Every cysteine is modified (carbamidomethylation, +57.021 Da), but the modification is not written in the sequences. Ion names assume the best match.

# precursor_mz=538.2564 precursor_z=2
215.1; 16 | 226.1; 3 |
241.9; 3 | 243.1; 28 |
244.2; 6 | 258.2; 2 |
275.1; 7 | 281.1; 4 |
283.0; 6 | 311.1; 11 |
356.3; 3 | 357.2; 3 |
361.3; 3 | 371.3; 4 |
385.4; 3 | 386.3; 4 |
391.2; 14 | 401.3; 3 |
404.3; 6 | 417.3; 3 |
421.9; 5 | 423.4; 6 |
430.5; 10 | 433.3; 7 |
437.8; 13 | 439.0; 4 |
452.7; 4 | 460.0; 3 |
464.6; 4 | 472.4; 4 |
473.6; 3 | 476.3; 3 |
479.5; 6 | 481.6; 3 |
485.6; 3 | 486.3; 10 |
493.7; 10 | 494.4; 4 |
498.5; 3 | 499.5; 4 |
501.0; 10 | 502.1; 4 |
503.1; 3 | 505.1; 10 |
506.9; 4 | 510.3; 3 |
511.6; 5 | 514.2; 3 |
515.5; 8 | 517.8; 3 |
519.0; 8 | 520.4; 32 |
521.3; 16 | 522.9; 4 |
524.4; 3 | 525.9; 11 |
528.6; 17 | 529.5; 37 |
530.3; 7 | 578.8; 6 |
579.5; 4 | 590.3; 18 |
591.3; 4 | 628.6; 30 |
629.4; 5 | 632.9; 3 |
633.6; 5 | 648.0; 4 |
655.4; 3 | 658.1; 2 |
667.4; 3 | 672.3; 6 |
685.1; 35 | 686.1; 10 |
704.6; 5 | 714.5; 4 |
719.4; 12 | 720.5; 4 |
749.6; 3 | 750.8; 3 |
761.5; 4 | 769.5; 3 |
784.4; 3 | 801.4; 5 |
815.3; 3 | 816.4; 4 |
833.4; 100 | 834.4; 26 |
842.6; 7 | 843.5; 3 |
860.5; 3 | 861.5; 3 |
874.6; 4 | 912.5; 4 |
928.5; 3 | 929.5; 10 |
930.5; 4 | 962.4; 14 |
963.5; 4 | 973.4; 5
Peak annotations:
215.1  a2
243.1  b2
275.1  y2
357.2  b3
404.3  y3
486.3  b4
529.5  prec-H2O++
590.3  y4
591.3  y4 M+1
672.3  b5
719.4  y5
720.5  y5 M+1
784.4  b6-NH3
801.4  b6
816.4  y6-NH3
833.4  y6
834.4  y6 M+1
912.5  b7-NH3
929.5  b7
930.5  b7 M+1
962.4  y7
963.5  y7 M+1
Peptide: IENEWEQK - 0.99
PTMs: none
Calculated mass: 1074.4982 Da
Bond coverage: 7 of 7
Protein: Pyruvate dehydrogenase E1 component subunit alpha (pdhA, P21881)
Termini: one end was not made by the enzyme

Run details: Source species: Bacillus subtilis subsp. subtilis str. 168. Experimental condition: strain: 168 trp+; material: cells (intracellular proteins); extract: Lys-C digest; method: LTQ Orbitrap Elite, CID. Fragmented using CID. Fragment tolerance: 0.5 m/z.